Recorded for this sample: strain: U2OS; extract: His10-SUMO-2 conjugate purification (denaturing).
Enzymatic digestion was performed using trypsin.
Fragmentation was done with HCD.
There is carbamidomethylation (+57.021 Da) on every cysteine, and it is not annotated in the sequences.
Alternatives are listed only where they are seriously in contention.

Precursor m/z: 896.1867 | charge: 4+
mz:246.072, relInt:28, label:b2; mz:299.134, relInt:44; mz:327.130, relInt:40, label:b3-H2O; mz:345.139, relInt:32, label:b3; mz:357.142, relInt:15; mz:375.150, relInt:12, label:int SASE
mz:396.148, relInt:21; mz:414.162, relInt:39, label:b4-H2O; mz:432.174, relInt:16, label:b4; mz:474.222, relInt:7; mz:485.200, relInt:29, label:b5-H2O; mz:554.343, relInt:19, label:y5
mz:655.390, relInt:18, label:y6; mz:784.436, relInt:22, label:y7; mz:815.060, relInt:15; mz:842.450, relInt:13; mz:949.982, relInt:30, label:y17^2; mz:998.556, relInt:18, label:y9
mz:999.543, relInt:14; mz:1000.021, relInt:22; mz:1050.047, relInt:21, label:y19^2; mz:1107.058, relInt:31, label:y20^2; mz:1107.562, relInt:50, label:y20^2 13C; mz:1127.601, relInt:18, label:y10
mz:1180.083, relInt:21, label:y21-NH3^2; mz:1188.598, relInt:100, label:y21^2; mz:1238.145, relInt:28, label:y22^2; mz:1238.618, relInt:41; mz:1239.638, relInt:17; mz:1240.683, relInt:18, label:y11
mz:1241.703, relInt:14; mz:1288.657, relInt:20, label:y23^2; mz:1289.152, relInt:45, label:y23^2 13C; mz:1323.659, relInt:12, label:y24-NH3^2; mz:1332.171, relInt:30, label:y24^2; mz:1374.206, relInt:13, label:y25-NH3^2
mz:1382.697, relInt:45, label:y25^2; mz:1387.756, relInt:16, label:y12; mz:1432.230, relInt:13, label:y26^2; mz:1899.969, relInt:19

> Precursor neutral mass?
3580.718 Da, i.e. (m/z − 1.00728) × 4.

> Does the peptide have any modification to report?
Yes, the peptide carries carbamylation on the N-terminus.

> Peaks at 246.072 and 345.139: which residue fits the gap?
Observed 99.067, residue mass 99.068, matched to valine (V).

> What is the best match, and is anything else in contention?
  (carb)-DSVSASEVTSTVYNTVSEGTHFLETIETPRPGK: 0.99

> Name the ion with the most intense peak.
The m/z 1188.598 peak is y21^2, meaning the last 21 residues (YNTVSEGTHFLETIETPRPGK), charge 2+.

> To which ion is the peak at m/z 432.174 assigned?
The annotation at m/z 432.174 is b4, which stands for the first 4 residues (DSVS), charge 1+.

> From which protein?
Zinc transporter ZIP6 (SLC39A6, Q13433), residues 180 to 212.